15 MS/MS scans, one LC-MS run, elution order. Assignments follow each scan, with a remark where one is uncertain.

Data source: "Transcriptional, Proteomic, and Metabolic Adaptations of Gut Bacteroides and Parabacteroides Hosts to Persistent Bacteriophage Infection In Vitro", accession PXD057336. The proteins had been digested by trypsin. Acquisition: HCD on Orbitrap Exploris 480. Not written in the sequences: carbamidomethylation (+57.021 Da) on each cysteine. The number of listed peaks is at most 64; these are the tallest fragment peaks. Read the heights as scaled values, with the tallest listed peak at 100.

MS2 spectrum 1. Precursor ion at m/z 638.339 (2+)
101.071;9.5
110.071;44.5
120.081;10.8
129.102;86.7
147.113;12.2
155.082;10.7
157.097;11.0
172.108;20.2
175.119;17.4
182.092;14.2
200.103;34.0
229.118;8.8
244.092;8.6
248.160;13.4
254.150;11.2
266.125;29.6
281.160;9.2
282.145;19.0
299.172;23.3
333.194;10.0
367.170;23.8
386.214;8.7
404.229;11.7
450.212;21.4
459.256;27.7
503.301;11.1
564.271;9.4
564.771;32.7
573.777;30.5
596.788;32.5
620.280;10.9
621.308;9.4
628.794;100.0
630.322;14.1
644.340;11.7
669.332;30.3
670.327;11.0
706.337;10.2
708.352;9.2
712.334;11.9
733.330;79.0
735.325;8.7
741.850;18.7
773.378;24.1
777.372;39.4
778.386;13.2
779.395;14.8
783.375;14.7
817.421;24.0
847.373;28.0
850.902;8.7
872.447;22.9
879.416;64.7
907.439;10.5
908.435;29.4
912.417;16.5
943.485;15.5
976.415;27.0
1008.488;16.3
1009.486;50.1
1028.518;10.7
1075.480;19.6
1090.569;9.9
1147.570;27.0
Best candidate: KGFAVEANPNTK [0.99]
Calculated mass: 1274.6619 Da; Intensity explained: 22%; Source protein: Translation initiation factor IF-2 (infB, A0A139KU12); Observed mass: 1274.663 Da
Interpreted peaks: y1-H2O at 129.10 | y4 at 459.26 | y11 at 1147.57 | y7 at 773.38 | b8 at 817.42 | y8 at 872.45 | y9 at 943.49 | y2 at 248.16 | y1 at 147.11 | b4 at 404.23 | y6 at 644.34 | b5 at 503.30 | F immonium at 120.08 | b10 at 1028.52 | b3 at 333.19
Apparently also in the isolation window: QAVENPADGAM[+15.9949]R, 2+, precursor 637.79. Ions: y1 at 175.12 | b2 at 200.10 | b3 at 299.17 | y4 at 450.21 | y7 at 733.33 | y8 at 847.37 | y9 at 976.42 | y10 at 1075.48

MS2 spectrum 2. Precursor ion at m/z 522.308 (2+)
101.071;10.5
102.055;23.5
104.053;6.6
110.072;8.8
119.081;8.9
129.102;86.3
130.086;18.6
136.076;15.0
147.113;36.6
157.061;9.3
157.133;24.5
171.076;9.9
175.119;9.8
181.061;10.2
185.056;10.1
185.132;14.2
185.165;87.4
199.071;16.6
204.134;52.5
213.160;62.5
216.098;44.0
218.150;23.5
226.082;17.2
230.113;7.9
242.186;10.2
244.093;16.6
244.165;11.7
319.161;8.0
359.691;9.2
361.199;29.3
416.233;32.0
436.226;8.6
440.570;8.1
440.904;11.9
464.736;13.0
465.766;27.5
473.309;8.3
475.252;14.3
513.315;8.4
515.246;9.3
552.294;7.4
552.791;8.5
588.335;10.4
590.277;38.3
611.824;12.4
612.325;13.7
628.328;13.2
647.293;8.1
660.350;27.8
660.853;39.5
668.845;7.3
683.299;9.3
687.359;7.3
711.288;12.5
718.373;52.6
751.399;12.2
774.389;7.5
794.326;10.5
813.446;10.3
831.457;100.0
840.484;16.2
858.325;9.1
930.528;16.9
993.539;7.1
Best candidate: IVIKDGVDGK [0.99]
Calculated mass: 1042.6023 Da; Intensity explained: 52%; Observed mass: 1042.601 Da
Interpreted peaks: y8 at 831.46 | a2 at 185.17 | y1-H2O at 129.10 | b2 at 213.16 | y7 at 718.37 | y2 at 204.13 | y6 at 590.28 | y1 at 147.11 | y8 2+ at 416.23 | y9 2+ at 465.77 | y1-NH3 at 130.09 | y9 at 930.53 | b8 at 840.48 | y5 at 475.25 | y8-H2O at 813.45 | int IK at 242.19 | y7 2+ at 359.69 | y3 at 319.16
Apparently also in the isolation window: NEPTQNKYDAALAK, 3+, precursor 521.60. Ions: y2 at 218.15 | b2 at 244.09 | y5 at 473.31 | y6 at 588.34 | y7 at 751.40 | y9 at 993.54

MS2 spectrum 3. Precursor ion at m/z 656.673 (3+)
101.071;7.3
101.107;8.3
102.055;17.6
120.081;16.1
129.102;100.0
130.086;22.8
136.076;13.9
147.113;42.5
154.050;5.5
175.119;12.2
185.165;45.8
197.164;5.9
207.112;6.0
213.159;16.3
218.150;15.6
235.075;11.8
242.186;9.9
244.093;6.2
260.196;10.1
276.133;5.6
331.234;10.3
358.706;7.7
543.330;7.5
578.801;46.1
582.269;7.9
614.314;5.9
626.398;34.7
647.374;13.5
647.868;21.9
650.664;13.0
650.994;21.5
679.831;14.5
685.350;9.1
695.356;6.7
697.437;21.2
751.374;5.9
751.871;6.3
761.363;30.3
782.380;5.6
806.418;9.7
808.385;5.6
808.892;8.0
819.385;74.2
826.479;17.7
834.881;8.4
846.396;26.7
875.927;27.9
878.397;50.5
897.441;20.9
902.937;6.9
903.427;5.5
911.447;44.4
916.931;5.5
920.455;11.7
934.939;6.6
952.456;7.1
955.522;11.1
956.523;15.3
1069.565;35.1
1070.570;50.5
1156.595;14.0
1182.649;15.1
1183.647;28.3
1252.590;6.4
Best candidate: [-17.0265]-QRAENLSQNIDRNDLAK [0.90]
Calculated mass: 1966.9821 Da; Intensity explained: 37%; Observed mass: 1966.997 Da
Interpreted peaks: y1-H2O at 129.10 | b14 2+ at 819.39 | b16 2+ at 911.45 | y1 at 147.11 | b15 2+ at 875.93 | y1-NH3 at 130.09 | precursor-NH3 3+ at 650.99 | E immonium at 102.06 | y2 at 218.15 | precursor-H2O 3+ at 650.66 | y3 at 331.23 | y12-NH3 2+ at 685.35 | K immonium at 101.11 | y6 2+ at 358.71 | Q immonium at 101.07 | b16-NH3 2+ at 902.94 | b11 at 1252.59 | b7 at 782.38
Apparently also in the isolation window: KLNEEAPGILAR, 2+, precursor 655.87. Ions: y1 at 175.12 | b2 at 242.19 | b5 at 614.31 | y6 at 626.40 | y7 at 697.44 | y8 at 826.48 | y9 at 955.52 | y10 at 1069.57 | y11 at 1182.65

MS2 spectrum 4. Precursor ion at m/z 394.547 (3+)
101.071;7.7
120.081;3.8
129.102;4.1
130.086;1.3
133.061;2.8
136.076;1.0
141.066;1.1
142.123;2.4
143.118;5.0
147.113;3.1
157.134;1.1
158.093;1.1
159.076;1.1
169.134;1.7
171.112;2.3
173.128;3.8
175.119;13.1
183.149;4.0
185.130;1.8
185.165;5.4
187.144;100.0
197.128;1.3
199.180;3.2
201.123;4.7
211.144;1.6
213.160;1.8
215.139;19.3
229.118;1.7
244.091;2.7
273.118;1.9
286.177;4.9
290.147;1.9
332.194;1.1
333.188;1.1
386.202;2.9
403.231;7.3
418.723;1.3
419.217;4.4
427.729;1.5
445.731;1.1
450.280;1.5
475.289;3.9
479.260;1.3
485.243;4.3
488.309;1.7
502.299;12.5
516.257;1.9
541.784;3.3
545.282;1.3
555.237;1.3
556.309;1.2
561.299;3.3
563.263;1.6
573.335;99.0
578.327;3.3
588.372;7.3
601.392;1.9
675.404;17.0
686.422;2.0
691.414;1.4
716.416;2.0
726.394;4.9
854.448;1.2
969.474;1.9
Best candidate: VIDQFEFRK [0.90]
Calculated mass: 1180.6241 Da; Intensity explained: 12%; Observed mass: 1180.619 Da
Interpreted peaks: Q immonium at 101.07 | a2 at 185.17 | y5 at 726.39 | y6-NH3 2+ at 419.22 | y7 2+ at 485.24 | y1-H2O at 129.10 | F immonium at 120.08 | y8 2+ at 541.78 | y1 at 147.11 | y7 at 969.47 | b2 at 213.16 | y3 at 450.28 | y6 2+ at 427.73 | y1-NH3 at 130.09 | y6-H2O 2+ at 418.72 | y6 at 854.45
Apparently also in the isolation window: TIAVLDR, 2+, precursor 394.24. Ions: y1 at 175.12 | b2 at 215.14 | b3 at 286.18 | y2 at 290.15 | y3 at 403.23 | y4 at 502.30 | y5 at 573.34 | y6 at 686.42

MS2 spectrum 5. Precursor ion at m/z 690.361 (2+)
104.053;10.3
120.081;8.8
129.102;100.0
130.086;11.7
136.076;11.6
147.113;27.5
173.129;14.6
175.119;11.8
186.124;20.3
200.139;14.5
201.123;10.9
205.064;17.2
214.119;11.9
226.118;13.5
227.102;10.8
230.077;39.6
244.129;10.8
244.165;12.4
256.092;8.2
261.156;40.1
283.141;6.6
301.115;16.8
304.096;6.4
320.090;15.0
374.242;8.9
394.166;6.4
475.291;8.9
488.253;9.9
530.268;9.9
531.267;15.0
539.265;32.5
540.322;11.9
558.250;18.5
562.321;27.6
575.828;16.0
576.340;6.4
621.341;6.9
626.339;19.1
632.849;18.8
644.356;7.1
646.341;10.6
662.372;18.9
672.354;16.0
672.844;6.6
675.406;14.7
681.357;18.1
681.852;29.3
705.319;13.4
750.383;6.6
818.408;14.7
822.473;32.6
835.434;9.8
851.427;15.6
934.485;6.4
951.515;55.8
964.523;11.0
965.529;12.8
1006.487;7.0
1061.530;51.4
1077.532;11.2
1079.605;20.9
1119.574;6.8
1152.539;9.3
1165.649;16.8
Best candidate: DNAKEFISTLNK [0.99]
Calculated mass: 1378.7092 Da; Intensity explained: 56%; Observed mass: 1378.707 Da
Interpreted peaks: y1-H2O at 129.10 | y8 at 951.52 | y2 at 261.16 | b2 at 230.08 | y7 at 822.47 | precursor-NH3 2+ at 681.85 | y5 at 562.32 | y1 at 147.11 | y9 at 1079.61 | y11 2+ at 632.85 | b5 at 558.25 | precursor-H2O 2+ at 681.36 | b3 at 301.12 | y10 2+ at 575.83 | y6 at 675.41 | b7 at 818.41 | int IS-CO at 173.13 | int AK at 200.14 | b6 at 705.32 | y1-NH3 at 130.09 | int IS at 201.12 | y2-NH3 at 244.13 | y3 at 374.24 | y4 at 475.29 | F immonium at 120.08 | b9 at 1006.49 | b10 at 1119.57 | y8-NH3 at 934.49

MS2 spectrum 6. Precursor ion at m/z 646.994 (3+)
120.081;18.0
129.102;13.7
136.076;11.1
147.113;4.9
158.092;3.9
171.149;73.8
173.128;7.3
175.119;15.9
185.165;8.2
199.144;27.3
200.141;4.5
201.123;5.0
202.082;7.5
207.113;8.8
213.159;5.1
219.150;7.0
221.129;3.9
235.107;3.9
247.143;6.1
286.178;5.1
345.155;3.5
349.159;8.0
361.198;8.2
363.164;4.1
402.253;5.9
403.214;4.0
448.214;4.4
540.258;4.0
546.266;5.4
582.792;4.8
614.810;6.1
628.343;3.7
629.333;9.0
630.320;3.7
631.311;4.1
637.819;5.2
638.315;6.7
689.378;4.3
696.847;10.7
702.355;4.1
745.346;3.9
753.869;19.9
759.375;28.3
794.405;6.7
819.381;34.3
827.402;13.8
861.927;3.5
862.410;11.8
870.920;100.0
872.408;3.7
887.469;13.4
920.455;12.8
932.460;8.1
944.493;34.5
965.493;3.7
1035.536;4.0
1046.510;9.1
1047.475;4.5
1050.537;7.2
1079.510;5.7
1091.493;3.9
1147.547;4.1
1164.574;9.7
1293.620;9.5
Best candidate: VVSFNVENYKGANDVQR [0.99]
Calculated mass: 1937.9595 Da; Intensity explained: 62%; Observed mass: 1937.960 Da
Interpreted peaks: y15 2+ at 870.92 | a2 at 171.15 | y7 at 759.38 | b2 at 199.14 | y13 2+ at 753.87 | F immonium at 120.08 | y1 at 175.12 | y14 2+ at 827.40 | y8 at 887.47 | y16 2+ at 920.46 | y15-NH3 2+ at 862.41 | Y immonium at 136.08 | y12 2+ at 696.85 | y10 at 1164.57 | y11 at 1293.62 | b6-NH3 at 629.33 | int SF-CO at 207.11 | y9 at 1050.54 | b3 at 286.18 | y10 2+ at 582.79 | y10-NH3 at 1147.55 | y6 at 702.36 | y5 at 631.31 | int SF at 235.11 | y1-NH3 at 158.09 | b6-H2O at 628.34 | b8-NH3 at 872.41

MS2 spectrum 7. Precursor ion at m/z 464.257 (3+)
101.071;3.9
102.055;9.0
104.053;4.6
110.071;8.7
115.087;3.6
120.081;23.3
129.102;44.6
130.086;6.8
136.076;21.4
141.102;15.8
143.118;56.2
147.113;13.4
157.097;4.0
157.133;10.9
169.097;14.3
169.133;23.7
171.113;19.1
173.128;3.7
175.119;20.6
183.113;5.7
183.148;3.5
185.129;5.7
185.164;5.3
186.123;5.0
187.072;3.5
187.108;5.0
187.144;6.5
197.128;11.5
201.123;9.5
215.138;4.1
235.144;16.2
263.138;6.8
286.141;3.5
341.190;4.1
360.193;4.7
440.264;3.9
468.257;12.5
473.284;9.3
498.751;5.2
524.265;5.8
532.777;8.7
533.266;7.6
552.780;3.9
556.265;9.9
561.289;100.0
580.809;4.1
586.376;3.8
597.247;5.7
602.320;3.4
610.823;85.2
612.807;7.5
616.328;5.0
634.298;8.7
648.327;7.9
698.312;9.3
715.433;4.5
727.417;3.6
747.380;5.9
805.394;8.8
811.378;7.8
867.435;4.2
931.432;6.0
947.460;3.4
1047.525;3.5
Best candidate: GLVGEITNRFER [0.90]
Calculated mass: 1389.7365 Da; Intensity explained: 57%; Observed mass: 1389.749 Da
Interpreted peaks: y9 2+ at 561.29 | y10 2+ at 610.82 | a2 at 143.12 | int VG-CO at 129.10 | F immonium at 120.08 | y1 at 175.12 | b2 at 171.11 | y7 2+ at 468.26 | int IT-H2O at 197.13 | E immonium at 102.06 | y6-NH3 at 805.39 | y8 2+ at 532.78 | int IT-CO at 187.14 | y8-NH3 2+ at 524.27 | int IT at 215.14 | int VG at 157.10 | y9-NH3 2+ at 552.78 | int GE at 187.07 | int VGE at 286.14 | y8-NH3 at 1047.53

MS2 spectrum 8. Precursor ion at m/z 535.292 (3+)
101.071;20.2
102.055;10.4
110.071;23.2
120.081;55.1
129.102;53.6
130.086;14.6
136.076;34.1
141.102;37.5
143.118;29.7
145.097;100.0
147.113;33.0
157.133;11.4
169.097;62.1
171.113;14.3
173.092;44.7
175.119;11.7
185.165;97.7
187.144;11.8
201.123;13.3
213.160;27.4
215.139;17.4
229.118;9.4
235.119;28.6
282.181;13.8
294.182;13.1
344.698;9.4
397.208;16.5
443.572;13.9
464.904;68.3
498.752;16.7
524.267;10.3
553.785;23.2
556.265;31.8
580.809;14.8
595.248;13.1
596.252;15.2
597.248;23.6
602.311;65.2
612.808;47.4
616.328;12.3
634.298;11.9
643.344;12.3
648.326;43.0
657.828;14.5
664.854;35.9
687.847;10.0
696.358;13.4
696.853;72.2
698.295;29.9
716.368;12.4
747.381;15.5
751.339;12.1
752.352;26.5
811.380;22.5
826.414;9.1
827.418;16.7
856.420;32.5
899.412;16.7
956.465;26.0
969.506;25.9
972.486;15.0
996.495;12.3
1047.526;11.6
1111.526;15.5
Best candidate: VIPALNGKLTGM[+15.9949]SMR [0.45]; alternatively VIPALNGKLTGMSM[+15.9949]R [0.45]
The site of the modification is ambiguous.
Observed mass: 1602.854 Da
Interpreted peaks, assuming the first: a2 at 185.17 | y6 at 698.30 | b2 at 213.16 | y5 at 597.25 | y7 at 811.38 | y9 2+ at 498.75 | y7-CH4SO at 747.38 | y13 2+ at 696.36 | y9 at 996.50 | y6-CH4SO at 634.30 | y1 at 175.12 | y13-NH3 2+ at 687.85

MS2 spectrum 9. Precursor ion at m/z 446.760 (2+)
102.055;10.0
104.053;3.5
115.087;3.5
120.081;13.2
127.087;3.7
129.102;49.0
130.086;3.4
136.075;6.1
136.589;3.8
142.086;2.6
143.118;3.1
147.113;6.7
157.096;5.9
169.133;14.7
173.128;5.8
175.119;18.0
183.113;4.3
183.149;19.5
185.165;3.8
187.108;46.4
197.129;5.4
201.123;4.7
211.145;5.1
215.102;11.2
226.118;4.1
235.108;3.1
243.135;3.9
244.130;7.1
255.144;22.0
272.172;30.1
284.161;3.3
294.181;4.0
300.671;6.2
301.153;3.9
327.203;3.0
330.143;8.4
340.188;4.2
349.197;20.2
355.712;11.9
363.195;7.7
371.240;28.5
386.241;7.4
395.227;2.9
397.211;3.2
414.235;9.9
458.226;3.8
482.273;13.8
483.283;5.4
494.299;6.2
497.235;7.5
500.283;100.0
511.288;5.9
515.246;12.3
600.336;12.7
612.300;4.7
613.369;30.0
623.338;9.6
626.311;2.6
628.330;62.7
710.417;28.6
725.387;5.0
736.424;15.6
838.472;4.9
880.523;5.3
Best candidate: GVLEVTFK [0.90]
Calculated mass: 891.5066 Da; Intensity explained: 16%; Observed mass: 891.505 Da
Interpreted peaks: a2 at 129.10 | y6 at 736.42 | F immonium at 120.08 | E immonium at 102.06 | y5 at 623.34 | y1 at 147.11 | y4 at 494.30 | b2 at 157.10 | y2 at 294.18 | y1-NH3 at 130.09 | y3 at 395.23
Apparently also in the isolation window: DVDKGLPIEVPR, 3+, precursor 446.58. Ions: y1 at 175.12 | b2 at 215.10 | y2 at 272.17 | y3 at 371.24 | b4 at 458.23 | y4 at 500.28 | b5 at 515.25 | y5 at 613.37 | b6 at 628.33 | y6 at 710.42 | b7 at 725.39 | b8 at 838.47 | y8 at 880.52

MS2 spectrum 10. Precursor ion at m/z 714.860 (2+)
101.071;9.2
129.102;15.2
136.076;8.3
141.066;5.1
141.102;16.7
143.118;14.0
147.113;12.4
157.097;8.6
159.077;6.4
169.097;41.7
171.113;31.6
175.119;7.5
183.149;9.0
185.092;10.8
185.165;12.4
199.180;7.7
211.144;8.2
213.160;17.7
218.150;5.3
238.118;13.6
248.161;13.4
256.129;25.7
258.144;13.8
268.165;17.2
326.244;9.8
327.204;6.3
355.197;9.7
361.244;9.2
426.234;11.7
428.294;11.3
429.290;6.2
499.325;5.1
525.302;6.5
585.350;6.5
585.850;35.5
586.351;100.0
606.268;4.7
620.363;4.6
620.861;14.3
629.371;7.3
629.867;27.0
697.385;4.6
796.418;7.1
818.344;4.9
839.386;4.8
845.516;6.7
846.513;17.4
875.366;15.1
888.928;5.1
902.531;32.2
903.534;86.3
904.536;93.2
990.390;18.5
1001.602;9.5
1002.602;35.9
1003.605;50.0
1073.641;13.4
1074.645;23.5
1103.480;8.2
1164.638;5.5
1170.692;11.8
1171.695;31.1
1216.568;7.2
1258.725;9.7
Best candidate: VILIDGPDGNMER [0.90]
Calculated mass: 1427.7079 Da; Intensity explained: 10%; Observed mass: 1427.705 Da
Interpreted peaks: y9 at 990.39 | b2 at 213.16 | y8 at 875.37 | a2 at 185.17 | b3 at 326.24 | y10 at 1103.48 | y1 at 175.12 | y11 at 1216.57 | y7 at 818.34 | y5 at 606.27
Apparently also in the isolation window: VASPAVGGSINIITK, 2+, precursor 713.92. Ions: y1 at 147.11 | b2 at 171.11 | y2 at 248.16 | b3 at 258.14 | b4 at 355.20 | y3 at 361.24 | b5 at 426.23 | b6 at 525.30 | y9 at 902.53 | y10 at 1001.60

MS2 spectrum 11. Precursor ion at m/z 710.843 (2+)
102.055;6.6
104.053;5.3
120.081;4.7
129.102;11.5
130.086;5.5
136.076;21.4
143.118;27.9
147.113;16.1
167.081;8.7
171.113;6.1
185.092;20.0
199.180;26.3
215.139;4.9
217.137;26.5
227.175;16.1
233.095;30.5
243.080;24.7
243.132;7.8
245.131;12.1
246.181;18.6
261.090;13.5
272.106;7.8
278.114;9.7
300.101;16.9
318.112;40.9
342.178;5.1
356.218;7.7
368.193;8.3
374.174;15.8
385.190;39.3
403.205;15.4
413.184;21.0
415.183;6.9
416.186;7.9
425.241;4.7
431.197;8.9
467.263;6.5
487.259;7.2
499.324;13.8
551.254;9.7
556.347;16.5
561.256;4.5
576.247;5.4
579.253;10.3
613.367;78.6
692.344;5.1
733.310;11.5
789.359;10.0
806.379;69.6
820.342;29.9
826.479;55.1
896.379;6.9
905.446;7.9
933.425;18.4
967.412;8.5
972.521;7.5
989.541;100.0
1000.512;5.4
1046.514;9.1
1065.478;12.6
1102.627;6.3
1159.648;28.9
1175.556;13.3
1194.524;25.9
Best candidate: IIECVPNFSEGR [0.80]; alternatively MIELLSGDEEQR with an M+1 precursor [0.10]
Another sequence also explains some of the peaks.
Observed mass: 1419.671 Da
Interpreted peaks, assuming the first: y7 at 806.38 | a2 at 199.18 | y10 at 1194.52 | b2 at 227.18 | y9 at 1065.48 | y7-NH3 at 789.36 | y8 at 905.45 | b3 at 356.22 | E immonium at 102.06 | F immonium at 120.08
Apparently also in the isolation window: EMGIYNVGGPGVVK, 2+, precursor 710.37. Ions: y1 at 147.11 | y2 at 246.18 | b2 at 261.09 | b3 at 318.11 | b4 at 431.20 | y5 at 499.32 | y6 at 556.35 | y7 at 613.37 | y9 at 826.48 | y10 at 989.54 | y11 at 1102.63 | y12 at 1159.65

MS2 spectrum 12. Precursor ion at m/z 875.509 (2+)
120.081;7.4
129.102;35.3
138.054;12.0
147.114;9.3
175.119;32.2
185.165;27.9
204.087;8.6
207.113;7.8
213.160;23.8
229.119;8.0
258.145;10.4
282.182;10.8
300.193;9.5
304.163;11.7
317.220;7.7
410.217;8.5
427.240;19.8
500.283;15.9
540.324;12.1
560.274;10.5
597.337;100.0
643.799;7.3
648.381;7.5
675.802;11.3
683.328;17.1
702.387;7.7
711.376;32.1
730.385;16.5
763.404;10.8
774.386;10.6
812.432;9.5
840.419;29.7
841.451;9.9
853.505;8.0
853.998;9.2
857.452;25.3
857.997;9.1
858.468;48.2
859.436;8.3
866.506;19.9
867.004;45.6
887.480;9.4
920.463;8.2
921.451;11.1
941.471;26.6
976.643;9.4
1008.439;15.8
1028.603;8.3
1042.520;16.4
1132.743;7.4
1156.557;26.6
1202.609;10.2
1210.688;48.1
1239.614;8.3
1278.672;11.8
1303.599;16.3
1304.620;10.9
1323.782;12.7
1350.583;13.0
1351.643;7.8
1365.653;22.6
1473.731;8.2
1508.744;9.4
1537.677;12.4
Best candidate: VNGRIPILLGVGGNNTR [0.90]
Calculated mass: 1749.0009 Da; Intensity explained: 32%; Observed mass: 1749.003 Da
Interpreted peaks: y12-NH3 2+ at 597.34 | y12 at 1210.69 | precursor-NH3 2+ at 867.00 | y1 at 175.12 | precursor-H2O 2+ at 866.51 | b4 at 427.24 | y13 at 1323.78 | b5 at 540.32 | y8 at 774.39 | b9 at 976.64 | y9 at 887.48 | b4-NH3 at 410.22 | b11 at 1132.74

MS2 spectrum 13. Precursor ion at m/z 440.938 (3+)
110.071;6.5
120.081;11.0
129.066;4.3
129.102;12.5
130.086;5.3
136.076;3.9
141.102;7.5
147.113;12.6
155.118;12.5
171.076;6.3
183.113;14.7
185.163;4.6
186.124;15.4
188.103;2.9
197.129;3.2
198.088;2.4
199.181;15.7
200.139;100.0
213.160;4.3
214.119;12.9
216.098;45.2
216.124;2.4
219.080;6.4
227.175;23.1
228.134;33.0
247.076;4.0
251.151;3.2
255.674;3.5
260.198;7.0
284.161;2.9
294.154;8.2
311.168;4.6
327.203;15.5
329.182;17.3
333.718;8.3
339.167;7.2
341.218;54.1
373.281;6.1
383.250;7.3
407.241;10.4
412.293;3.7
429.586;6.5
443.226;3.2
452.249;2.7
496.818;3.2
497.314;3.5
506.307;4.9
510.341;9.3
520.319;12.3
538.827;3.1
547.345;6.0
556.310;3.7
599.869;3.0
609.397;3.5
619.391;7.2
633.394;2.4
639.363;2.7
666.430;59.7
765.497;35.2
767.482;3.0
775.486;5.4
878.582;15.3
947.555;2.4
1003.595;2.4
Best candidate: NITNLVGVHLLK [0.99]
Calculated mass: 1319.7925 Da; Intensity explained: 68%; Observed mass: 1319.792 Da
Interpreted peaks: a2 at 200.14 | y6 at 666.43 | int TN at 216.10 | y7 at 765.50 | b2 at 228.13 | int LL at 227.18 | b3 at 329.18 | int LL-CO at 199.18 | int NLV at 327.20 | y8 at 878.58 | y1 at 147.11 | y1-H2O at 129.10 | int GVHL at 407.24 | y4 at 510.34 | y6 2+ at 333.72 | int GVH at 294.15 | y7 2+ at 383.25 | y2 at 260.20 | H immonium at 110.07 | y3 at 373.28 | y10 2+ at 547.35 | y1-NH3 at 130.09 | b3-H2O at 311.17 | int LV-CO at 185.16 | int LV at 213.16 | b5 at 556.31 | y4 2+ at 255.67 | b4 at 443.23 | y9 2+ at 496.82 | int HL at 251.15 | y10-NH3 2+ at 538.83 | int TN-CO at 188.10 | int TN-H2O at 198.09

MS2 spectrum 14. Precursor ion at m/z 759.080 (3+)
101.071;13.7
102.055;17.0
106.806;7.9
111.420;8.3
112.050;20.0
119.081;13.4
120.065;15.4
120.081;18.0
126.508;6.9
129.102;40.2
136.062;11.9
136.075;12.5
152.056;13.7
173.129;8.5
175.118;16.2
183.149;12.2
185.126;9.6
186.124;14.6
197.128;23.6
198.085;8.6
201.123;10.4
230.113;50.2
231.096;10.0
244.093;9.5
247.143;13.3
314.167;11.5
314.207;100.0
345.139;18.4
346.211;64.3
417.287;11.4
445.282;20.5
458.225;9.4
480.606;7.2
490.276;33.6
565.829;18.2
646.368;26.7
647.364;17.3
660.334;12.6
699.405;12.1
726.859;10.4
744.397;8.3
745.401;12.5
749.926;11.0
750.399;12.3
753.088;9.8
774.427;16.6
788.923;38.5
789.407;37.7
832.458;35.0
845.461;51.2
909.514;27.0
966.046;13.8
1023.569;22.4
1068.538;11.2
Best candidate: TQDIKLPSFDGLKSENIITR [0.90]
Calculated mass: 2274.2220 Da; Intensity explained: 36%; Observed mass: 2274.218 Da
Interpreted peaks: y15 2+ at 845.46 | b2 at 230.11 | y14 2+ at 788.92 | y7 at 832.46 | y16 2+ at 909.51 | y18 2+ at 1023.57 | b3 at 345.14 | y10 2+ at 565.83 | F immonium at 120.08 | E immonium at 102.06 | y1 at 175.12 | y3-H2O 2+ at 186.12 | y17 2+ at 966.05 | Q immonium at 101.07 | b6 at 699.41 | precursor-H2O 3+ at 753.09 | b4 at 458.23

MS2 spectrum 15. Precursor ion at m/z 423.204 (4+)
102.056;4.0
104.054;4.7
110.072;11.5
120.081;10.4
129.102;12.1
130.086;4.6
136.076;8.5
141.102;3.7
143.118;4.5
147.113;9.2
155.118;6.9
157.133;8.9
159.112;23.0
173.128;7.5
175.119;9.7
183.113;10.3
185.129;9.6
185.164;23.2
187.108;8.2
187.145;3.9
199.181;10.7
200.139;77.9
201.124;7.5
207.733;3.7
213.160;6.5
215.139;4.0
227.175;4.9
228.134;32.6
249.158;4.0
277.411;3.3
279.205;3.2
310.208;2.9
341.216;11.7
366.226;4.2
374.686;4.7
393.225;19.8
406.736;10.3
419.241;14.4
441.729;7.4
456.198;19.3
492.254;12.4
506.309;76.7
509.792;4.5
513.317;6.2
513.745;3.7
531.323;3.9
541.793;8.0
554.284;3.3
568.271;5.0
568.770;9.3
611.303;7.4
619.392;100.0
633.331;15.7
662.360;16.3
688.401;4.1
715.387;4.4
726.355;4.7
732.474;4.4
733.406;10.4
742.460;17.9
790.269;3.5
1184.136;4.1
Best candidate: HGFGGVGQTTHGQHNR [0.90]
Calculated mass: 1688.7880 Da; Intensity explained: 11%; Observed mass: 1688.787 Da
Interpreted peaks: b5 at 456.20 | H immonium at 110.07 | F immonium at 120.08 | y1 at 175.12 | b12 2+ at 568.77 | y5 at 611.30 | y10 2+ at 568.27 | y6 2+ at 374.69 | y4 at 554.28